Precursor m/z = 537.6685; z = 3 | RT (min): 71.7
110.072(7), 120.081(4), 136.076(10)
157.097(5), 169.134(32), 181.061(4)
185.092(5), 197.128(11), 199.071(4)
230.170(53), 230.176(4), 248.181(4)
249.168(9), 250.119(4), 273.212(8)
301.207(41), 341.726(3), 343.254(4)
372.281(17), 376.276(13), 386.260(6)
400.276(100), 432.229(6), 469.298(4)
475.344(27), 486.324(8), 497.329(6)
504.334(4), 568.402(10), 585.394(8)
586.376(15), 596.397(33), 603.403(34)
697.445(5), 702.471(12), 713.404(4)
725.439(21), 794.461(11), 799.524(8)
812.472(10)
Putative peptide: [TMT6plex]-AVPVESPVQK[TMT6plex]V
Assignment confidence: confident, 99%
Modifications: a TMT 6/10/11-plex tag on the N-terminus and a TMT 6/10/11-plex tag on K10
Explained intensity: 84%
Bonds covered: 9 of 10
Protein: Adenosine 3'-phospho 5'-phosphosulfate transporter 1 (SLC35B2, Q8TB61)
Protein's organism: Homo sapiens
Precursor neutral mass: 1609.984 Da
Stretches of unproven order: K10-V11
Matched peaks:
110.072(7) <?>, 120.081(4) <?>, 136.076(10) <?>
157.097(5) <int(SP-CO)>, 169.134(32) <int(VP-CO)>, 181.061(4) <?>
185.092(5) <int(SP)>, 197.128(11) <int(VP)>, 199.071(4) <?>
230.170(53) <whole tag>, 230.176(4) <?>, 248.181(4) <?>
249.168(9) <?>, 250.119(4) <?>, 273.212(8) <a1>
301.207(41) <b1>, 341.726(3) <?>, 343.254(4) <?>
372.281(17) <a2>, 376.276(13) <?>, 386.260(6) <?>
400.276(100) <b2>, 432.229(6) <?>, 469.298(4) <?>
475.344(27) <y2>, 486.324(8) <int(QK[TMT6plex])>, 497.329(6) <b3>
504.334(4) <?>, 568.402(10) <a4>, 585.394(8) <y3-H2O>
586.376(15) <y3-NH3>, 596.397(33) <b4>, 603.403(34) <y3>
697.445(5) <a5>, 702.471(12) <y4>, 713.404(4) <?>
725.439(21) <b5>, 794.461(11) <b6-H2O>, 799.524(8) <y5>
812.472(10) <b6>

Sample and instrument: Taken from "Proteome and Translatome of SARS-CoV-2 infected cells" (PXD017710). Derived from Homo sapiens. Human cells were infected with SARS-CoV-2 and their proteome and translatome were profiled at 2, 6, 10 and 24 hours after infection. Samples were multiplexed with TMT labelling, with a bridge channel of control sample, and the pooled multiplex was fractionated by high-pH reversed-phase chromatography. The sample: run type: fraction series; material: cells; fraction: 5. The proteins had been digested by trypsin. Note that the data were acquired on Q Exactive HF with HCD fragmentation.